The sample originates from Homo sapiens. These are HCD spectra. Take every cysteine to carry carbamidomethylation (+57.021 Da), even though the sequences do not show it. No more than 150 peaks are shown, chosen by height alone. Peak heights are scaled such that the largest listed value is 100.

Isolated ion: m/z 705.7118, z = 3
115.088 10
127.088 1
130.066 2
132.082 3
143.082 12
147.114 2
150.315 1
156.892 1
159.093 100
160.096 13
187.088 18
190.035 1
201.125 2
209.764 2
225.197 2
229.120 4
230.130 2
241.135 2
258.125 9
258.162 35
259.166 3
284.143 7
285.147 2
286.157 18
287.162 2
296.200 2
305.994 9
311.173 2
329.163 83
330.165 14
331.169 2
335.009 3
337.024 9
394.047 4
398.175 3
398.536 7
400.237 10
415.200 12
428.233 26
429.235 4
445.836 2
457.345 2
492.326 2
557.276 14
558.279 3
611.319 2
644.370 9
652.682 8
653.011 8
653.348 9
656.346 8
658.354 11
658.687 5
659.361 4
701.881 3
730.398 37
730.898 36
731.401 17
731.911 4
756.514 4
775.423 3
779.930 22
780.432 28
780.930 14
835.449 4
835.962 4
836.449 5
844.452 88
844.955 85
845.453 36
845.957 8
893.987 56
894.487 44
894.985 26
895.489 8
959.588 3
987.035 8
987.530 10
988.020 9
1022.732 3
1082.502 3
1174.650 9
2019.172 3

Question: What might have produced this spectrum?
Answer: AAWVEVGDISESDLLNLRK, near certain

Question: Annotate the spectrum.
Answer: 115.09 a2, 143.08 b2, 147.11 y1, 159.09 imm W, 160.10 imm W 13C, 201.13 internal IS, 229.12 internal VE, 230.13 internal AW-CO, 258.13 internal AW, 258.16 internal WV-CO, 259.17 internal WV-CO 13C, 286.16 internal WV, 287.16 internal WV 13C, 329.16 b3, 330.17 internal ISE, 331.17 internal ISE 13C, 400.24 a4, 415.20 internal WVE, 428.23 b4, 429.24 internal SDLL, 557.28 b5, 558.28 b5 13C, 644.37 y11 2+, 656.35 b6, 658.35 y17 3+, 658.69 y17 3+ 13C, 701.88 y12 2+, 730.40 y13 2+, 730.90 y13 2+ 13C, 731.40 y13 2+ 13C2, 756.51 y6, 779.93 y14 2+, 780.43 y14 2+ 13C, 780.93 y14 2+ 13C2, 835.45 y15-H2O 2+, 844.45 y15 2+, 844.96 y15 2+ 13C, 845.45 y15 2+ 13C2, 845.96 y15 2+ 13C3, 893.99 y16 2+, 894.49 y16 2+ 13C, 894.99 y16 2+ 13C2, 895.49 y16 2+ 13C3, 987.04 y17 2+, 987.53 y17 2+ 13C, 1174.65 y10